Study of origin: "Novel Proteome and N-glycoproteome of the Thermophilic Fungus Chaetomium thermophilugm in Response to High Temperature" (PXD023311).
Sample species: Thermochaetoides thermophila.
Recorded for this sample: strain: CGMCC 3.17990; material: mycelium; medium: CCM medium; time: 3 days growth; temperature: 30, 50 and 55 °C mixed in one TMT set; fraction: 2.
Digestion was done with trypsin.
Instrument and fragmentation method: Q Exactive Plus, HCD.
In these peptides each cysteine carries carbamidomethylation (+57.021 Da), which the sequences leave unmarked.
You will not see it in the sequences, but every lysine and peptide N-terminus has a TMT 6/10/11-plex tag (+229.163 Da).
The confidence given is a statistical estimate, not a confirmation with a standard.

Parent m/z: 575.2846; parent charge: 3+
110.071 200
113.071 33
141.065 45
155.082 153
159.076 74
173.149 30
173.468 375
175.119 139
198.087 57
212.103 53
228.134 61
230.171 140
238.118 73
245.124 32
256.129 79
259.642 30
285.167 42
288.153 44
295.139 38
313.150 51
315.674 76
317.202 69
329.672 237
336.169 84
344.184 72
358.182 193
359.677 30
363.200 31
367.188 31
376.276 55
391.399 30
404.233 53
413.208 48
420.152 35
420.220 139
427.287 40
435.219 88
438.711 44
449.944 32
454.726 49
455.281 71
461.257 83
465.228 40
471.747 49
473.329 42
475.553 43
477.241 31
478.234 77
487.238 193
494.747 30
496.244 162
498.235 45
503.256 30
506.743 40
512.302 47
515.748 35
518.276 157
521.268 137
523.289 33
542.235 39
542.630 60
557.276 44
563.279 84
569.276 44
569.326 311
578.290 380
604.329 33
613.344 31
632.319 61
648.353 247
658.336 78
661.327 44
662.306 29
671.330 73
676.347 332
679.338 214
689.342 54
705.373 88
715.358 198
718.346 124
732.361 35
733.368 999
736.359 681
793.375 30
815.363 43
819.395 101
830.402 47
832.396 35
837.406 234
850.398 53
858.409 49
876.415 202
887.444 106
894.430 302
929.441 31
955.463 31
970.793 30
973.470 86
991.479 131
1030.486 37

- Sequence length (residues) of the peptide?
  18 amino acid residues.

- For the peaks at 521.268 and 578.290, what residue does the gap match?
  That is a gap of 57.022, so it matches glycine (G) (residue mass 57.021).

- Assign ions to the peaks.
  175.119 is y1 +R, 363.200 is y3 +TS, 420.220 is y4 +G, 521.268 is y5 +T, 578.290 is y6 +G, 679.338 is y7 +T, 736.359 is y8 +G, 837.406 is y9 +T, 894.430 is y10 +G, 991.479 is y11 +P, 496.244 is y11++, 317.202 is b1 +S, 404.233 is b2 +S, 461.257 is b3 +G, 518.276 is b4 +G, 676.347 is b6 +GT, 733.368 is b7 +G, 887.444 is b9 +PG, 245.124 is y2-NH3, 503.256 is y5-H2O, 661.327 is y7-H2O, 662.306 is y7-NH3, 718.346 is y8-H2O, 359.677 is y8-H2O++, 819.395 is y9-H2O, 876.415 is y10-H2O, 438.711 is y10-H2O++, 973.470 is y11-H2O, 487.238 is y11-H2O++, 1030.486 is y12-H2O, 515.748 is y12-H2O++, 658.336 is b6-H2O, 715.358 is b7-H2O, 648.353 is a6, 705.373 is a7, 569.276 is prec-H2O+++, 141.065 is int GT-H2O, 155.082 is int GP, 159.076 is int GT, 212.103 is int GPG, 238.118 is int TGP-H2O, 256.129 is int TGP, 313.150 is int GTGP, 230.171 is cleaved tag

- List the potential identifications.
  SSGGGTGPGTGTGTGTSR - near certain, 99%

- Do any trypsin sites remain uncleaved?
  It has none.

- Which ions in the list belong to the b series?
  b1, b2, b3, b4, b6, b7 and b9.

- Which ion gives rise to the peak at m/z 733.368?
  The identity of the m/z 733.368 peak is b7: the first 7 residues (SSGGGTG), charge 1+.